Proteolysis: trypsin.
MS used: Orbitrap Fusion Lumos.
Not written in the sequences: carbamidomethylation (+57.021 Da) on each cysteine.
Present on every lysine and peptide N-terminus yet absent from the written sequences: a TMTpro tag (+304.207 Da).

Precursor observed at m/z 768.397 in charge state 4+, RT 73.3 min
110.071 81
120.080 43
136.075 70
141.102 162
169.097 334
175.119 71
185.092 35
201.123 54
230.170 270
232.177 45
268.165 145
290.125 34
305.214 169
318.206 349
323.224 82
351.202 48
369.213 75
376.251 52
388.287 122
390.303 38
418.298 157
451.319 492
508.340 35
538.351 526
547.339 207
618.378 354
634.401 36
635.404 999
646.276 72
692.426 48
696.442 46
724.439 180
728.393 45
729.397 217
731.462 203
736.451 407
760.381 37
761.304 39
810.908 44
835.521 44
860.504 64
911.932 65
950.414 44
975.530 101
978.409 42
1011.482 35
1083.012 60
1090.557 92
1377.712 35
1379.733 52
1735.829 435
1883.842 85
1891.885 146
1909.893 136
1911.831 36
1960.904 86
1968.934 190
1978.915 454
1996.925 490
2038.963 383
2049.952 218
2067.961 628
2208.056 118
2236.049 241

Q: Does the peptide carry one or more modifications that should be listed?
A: No.

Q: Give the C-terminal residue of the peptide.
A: Lysine, K.

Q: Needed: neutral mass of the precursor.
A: By the relation M = (m/z − 1.00728) × 4, M is 3069.559 Da.

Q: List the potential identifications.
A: LEAIEDDSGRETDSSSAPAVTPSK
Probability: 99%

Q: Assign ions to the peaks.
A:
* 635.404 = y3
* 2067.961 = b17
* 538.351 = y2
* 451.319 = y1
* 1996.925 = b16
* 1978.915 = b16-H2O
* 1735.829 = b13
* 736.451 = y4
* 618.378 = b3
* 318.206 = y3++
* 169.097 = int. AP
* 2236.049 = b19
* 2049.952 = b17-H2O
* 547.339 = b2
* 731.462 = b4
* 1968.934 = a16
* 305.214 = whole tag
* 141.102 = int. AP-CO
* 418.298 = b1
* 1891.885 = b15-H2O
* 268.165 = int. PAV
* 1909.893 = b15
* 2208.056 = a19
* 975.530 = b6
* 1090.557 = b7
* 369.213 = int. PAVT
* 911.932 = b14++
* 860.504 = b5
* 1083.012 = b18++
* 201.123 = int. VT
* 810.908 = b12++
* 835.521 = y5
* 390.303 = a1
* 760.381 = b11++
* 185.092 = int. PS

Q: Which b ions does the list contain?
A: b1, b2, b3, b4, b5, b6, b7, b11, b12, b13, b14, b15, b16, b17, b18 and b19.